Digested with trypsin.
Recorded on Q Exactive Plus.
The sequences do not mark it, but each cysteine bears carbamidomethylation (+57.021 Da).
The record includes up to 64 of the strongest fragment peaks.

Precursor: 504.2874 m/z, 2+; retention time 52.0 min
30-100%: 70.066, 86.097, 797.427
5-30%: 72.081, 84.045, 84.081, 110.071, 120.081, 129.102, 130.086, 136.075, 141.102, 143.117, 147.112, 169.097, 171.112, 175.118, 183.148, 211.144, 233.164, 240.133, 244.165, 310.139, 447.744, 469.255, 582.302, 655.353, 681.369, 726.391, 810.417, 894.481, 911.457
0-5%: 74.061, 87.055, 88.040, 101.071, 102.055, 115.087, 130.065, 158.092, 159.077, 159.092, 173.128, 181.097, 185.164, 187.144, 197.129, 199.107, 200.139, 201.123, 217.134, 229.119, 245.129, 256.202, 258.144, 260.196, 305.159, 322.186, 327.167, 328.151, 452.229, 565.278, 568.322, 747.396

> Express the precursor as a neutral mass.
1006.560 Da; that is (m/z − 1.00728) times 2.

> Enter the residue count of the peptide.
Residues: 9.

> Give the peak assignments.
175.118 -> y1, 322.186 -> y2, 469.255 -> y3, 568.322 -> y4, 655.353 -> y5, 726.391 -> y6, 797.427 -> y7, 894.481 -> y8, 447.744 -> y8^2, 211.144 -> b2, 158.092 -> y1-17, 305.159 -> y2-17, 452.229 -> y3-17, 183.148 -> a2, 141.102 -> int(PA-28), 159.077 -> int(AS), 169.097 -> int(PA), 240.133 -> int(PAA), 258.144 -> int(ASV), 327.167 -> int(PAAS), 70.066 -> immonium P, 72.081 -> immonium V, 86.097 -> immonium L/I, 120.081 -> immonium F

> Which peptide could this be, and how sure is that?
IPAASVFFR
Conf.: confident